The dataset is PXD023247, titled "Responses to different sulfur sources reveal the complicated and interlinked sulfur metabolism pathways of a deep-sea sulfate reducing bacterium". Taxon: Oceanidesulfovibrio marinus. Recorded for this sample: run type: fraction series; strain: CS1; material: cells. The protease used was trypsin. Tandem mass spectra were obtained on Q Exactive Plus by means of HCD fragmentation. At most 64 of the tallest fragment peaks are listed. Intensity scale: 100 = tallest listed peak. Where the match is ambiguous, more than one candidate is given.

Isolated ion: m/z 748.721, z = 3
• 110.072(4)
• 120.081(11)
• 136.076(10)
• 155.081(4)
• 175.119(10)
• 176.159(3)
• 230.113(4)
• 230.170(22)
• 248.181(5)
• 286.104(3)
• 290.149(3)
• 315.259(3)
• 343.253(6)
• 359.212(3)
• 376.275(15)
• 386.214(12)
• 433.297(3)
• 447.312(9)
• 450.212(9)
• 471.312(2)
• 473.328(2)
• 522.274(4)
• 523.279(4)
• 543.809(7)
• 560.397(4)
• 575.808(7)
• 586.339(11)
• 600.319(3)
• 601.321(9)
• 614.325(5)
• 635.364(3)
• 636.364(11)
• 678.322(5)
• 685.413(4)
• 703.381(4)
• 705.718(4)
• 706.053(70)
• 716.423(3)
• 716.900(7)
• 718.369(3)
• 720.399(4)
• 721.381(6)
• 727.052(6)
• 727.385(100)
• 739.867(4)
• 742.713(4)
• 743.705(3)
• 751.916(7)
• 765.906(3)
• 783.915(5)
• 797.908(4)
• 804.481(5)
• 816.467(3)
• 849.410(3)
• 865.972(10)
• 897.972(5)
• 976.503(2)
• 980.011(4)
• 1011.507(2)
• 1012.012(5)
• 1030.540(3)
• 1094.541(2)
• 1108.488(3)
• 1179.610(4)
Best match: (tmt)-LQDVFM(ox)DK(tmt)DLDM(ox)QR (99%)
Modifications: a TMT 6/10/11-plex tag on the N-terminus, oxidation on M6, a TMT 6/10/11-plex tag on K8 and oxidation on M12 | Formula: C90[13C]8H160N22[15N]2O31S2 | Monoisotopic mass: 2243.1332 Da | Bond coverage: 8 of 13 | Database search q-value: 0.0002 | Source protein: HEAT repeat domain-containing protein (DQK91_12870, A0A6P1ZFV3) | Protein positions: 360-373 | Stretches of unproven order: F5-D7, K8-D9, L10-D11, M12-Q13
Fragment ions:
120.081  immonium F
175.119  y1
230.170  tag ion
315.259  a1
343.253  b1
386.214  y3-CH4SO
450.212  y3
471.312  b2
543.809  y7-CH4SO++
575.808  y7++
586.339  b3
614.325  y5-CH4SO
678.322  y5
685.413  b4
727.385  precursor-CH4SO+++
742.713  precursor-H2O+++
783.915  b9++
897.972  b11++
1030.540  b7-CH4SO
1094.541  b7